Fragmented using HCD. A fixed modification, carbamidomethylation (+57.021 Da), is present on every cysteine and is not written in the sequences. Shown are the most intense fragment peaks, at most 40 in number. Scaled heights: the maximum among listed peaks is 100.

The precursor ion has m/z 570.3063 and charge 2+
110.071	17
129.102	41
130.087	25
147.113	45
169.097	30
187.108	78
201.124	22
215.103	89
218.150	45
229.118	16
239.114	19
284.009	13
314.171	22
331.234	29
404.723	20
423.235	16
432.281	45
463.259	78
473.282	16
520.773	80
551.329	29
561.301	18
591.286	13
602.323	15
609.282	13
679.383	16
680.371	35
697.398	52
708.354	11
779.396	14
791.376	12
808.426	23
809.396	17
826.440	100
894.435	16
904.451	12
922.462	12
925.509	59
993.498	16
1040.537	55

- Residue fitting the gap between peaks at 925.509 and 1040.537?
  Gap: 115.028 | Match: aspartate (D) | Residue mass: 115.027

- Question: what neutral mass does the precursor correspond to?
  1138.598 Da. Working: subtract the proton mass 1.00728 from the m/z, then multiply by 2.

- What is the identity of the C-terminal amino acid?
  Lysine [K].

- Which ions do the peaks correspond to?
  y_7 = 826.440 | b_2 = 215.103 | y_9++ = 520.773 | a_2 = 187.108 | y_8++ = 463.259 | y_8 = 925.509 | y_9 = 1040.537 | y_6 = 697.398 | y_4 = 432.281 | y_2 = 218.150 | y_1 = 147.113 | y_1-H2O = 129.102 | y_6-NH3 = 680.371 | y_5-H2O = 551.329 | y_3 = 331.234 | y_1-NH3 = 130.087 | y_7-H2O = 808.426 | b_3 = 314.171 | y_2-NH3 = 201.124 | y_7-H2O++ = 404.723 | internal HT = 239.114 | p-H2O++ = 561.301 | imm H = 110.071 | internal VE = 229.118 | b_9 = 993.498 | y_6-H2O = 679.383 | internal HTLA = 423.235 | b_8 = 922.462 | b_8-H2O = 904.451

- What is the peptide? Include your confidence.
  * VDVEQHTLAK (confidence 99%)

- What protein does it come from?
  G2/mitotic-specific cyclin-B1 (CCNB1, P14635), residues 315 to 324 (other genes whose proteins hold it: 1).

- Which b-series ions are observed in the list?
  b2, b3, b8 and b9.

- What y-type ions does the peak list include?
  y1, y2, y3, y4, y6, y7, y8 and y9.

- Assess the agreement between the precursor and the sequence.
  Theory gives m/z 570.3064; the error is then -0.2 ppm.